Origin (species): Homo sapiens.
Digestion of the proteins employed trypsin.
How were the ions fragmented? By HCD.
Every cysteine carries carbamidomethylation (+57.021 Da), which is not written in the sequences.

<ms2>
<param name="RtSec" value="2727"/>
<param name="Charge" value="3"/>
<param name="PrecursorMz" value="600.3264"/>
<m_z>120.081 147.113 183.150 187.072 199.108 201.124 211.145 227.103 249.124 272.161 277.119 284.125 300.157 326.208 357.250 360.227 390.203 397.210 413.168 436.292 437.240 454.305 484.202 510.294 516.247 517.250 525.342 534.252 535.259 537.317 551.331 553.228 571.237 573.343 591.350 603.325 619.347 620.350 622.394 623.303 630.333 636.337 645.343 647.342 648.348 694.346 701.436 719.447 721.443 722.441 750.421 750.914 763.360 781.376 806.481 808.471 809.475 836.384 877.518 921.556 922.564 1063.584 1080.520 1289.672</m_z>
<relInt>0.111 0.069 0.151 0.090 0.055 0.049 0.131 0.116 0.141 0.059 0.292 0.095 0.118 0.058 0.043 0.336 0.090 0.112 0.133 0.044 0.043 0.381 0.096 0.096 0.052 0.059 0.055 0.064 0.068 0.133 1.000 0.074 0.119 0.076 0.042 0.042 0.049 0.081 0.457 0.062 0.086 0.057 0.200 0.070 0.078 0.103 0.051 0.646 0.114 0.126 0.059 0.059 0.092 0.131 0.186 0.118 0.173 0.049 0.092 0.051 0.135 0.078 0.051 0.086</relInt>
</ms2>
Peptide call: ADIPLPEGEASPPAPPLK
Chance of being right: 99%
Alternatives: none
Theoretical neutral mass: 1797.9513 Da | Share of listed intensity explained: 47% | Protein match: V-type proton ATPase 116 kDa subunit a 2 (ATP6V0A2, Q9Y487) | Protein positions: 75-92 | Taxon: Homo sapiens | Observed mass: 1797.957 Da | Order not fixed by the main ion series: A1-D2, P6-E7, G8-E9, P16-L17
Explained peaks: [(147.11, "y1"), (357.25, "y3"), (454.31, "y4"), (525.34, "y5"), (622.39, "y6"), (719.45, "y7"), (360.23, "y7^2"), (806.48, "y8"), (877.52, "y9"), (1063.58, "y11"), (1289.67, "y13"), (645.34, "y13^2"), (187.07, "b2"), (300.16, "b3"), (397.21, "b4"), (510.29, "b5"), (1080.52, "b11"), (436.29, "y4-H2O"), (636.34, "y13-H2O^2"), (272.16, "a3"), (284.13, "int(PEG)"), (413.17, "int(PEGE)"), (437.24, "int(PLPE)"), (484.20, "int(PEGEA)"), (571.24, "int(PEGEAS)"), (573.34, "int(PPAPPL)"), (623.30, "int(PLPEGE)")]